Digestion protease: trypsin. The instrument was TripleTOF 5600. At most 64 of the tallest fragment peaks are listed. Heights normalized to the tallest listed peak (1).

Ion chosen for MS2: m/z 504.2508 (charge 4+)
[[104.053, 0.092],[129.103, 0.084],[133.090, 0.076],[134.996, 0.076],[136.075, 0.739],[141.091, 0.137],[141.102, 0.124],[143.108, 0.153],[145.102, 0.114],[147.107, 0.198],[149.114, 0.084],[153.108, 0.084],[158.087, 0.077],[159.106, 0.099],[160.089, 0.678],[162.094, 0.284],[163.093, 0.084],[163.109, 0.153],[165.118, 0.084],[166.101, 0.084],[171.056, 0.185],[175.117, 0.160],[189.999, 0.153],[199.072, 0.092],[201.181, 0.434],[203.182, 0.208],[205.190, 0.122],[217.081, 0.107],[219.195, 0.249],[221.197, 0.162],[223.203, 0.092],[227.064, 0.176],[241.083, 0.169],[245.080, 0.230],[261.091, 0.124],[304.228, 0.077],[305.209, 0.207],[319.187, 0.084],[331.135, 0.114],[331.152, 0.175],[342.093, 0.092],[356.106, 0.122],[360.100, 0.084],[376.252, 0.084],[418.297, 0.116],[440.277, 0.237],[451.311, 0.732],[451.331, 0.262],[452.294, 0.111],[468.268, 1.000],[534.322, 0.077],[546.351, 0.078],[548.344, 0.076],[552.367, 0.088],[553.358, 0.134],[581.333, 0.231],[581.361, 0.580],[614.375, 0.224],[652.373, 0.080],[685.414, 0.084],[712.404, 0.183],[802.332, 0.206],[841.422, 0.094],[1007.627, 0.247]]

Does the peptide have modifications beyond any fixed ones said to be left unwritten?
Yes. What should be reported: an iTRAQ 8-plex tag on the N-terminus and an iTRAQ 8-plex tag on K11.

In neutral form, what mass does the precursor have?
Computed: 2012.974 Da. Method: (m/z − 1.00728) × 4.

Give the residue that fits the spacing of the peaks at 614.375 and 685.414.
With a residue mass of 71.037, alanine (A) matches the gap of 71.039.

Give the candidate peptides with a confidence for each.
1) [iTRAQ8plex]-YLMEEDEDAYK[iTRAQ8plex] (0.99)

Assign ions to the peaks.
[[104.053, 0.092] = Imm-M,[129.103, 0.084] = unassigned,[133.090, 0.076] = unassigned,[134.996, 0.076] = unassigned,[136.075, 0.739] = Imm-Y,[141.091, 0.137] = unassigned,[141.102, 0.124] = unassigned,[143.108, 0.153] = unassigned,[145.102, 0.114] = unassigned,[147.107, 0.198] = unassigned,[149.114, 0.084] = unassigned,[153.108, 0.084] = unassigned,[158.087, 0.077] = unassigned,[159.106, 0.099] = unassigned,[160.089, 0.678] = unassigned,[162.094, 0.284] = unassigned,[163.093, 0.084] = unassigned,[163.109, 0.153] = unassigned,[165.118, 0.084] = unassigned,[166.101, 0.084] = unassigned,[171.056, 0.185] = unassigned,[175.117, 0.160] = unassigned,[189.999, 0.153] = unassigned,[199.072, 0.092] = unassigned,[201.181, 0.434] = unassigned,[203.182, 0.208] = unassigned,[205.190, 0.122] = unassigned,[217.081, 0.107] = unassigned,[219.195, 0.249] = unassigned,[221.197, 0.162] = unassigned,[223.203, 0.092] = unassigned,[227.064, 0.176] = unassigned,[241.083, 0.169] = unassigned,[245.080, 0.230] = unassigned,[261.091, 0.124] = unassigned,[304.228, 0.077] = unassigned,[305.209, 0.207] = whole tag,[319.187, 0.084] = unassigned,[331.135, 0.114] = unassigned,[331.152, 0.175] = unassigned,[342.093, 0.092] = internal-DED-H2O,[356.106, 0.122] = unassigned,[360.100, 0.084] = internal-DED,[376.252, 0.084] = unassigned,[418.297, 0.116] = unassigned,[440.277, 0.237] = a1,[451.311, 0.732] = y1,[451.331, 0.262] = unassigned,[452.294, 0.111] = unassigned,[468.268, 1.000] = b1,[534.322, 0.077] = unassigned,[546.351, 0.078] = unassigned,[548.344, 0.076] = unassigned,[552.367, 0.088] = unassigned,[553.358, 0.134] = a2,[581.333, 0.231] = unassigned,[581.361, 0.580] = b2,[614.375, 0.224] = y2,[652.373, 0.080] = unassigned,[685.414, 0.084] = y3,[712.404, 0.183] = b3,[802.332, 0.206] = unassigned,[841.422, 0.094] = b4,[1007.627, 0.247] = unassigned]

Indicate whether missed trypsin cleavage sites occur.
Missed sites: 0.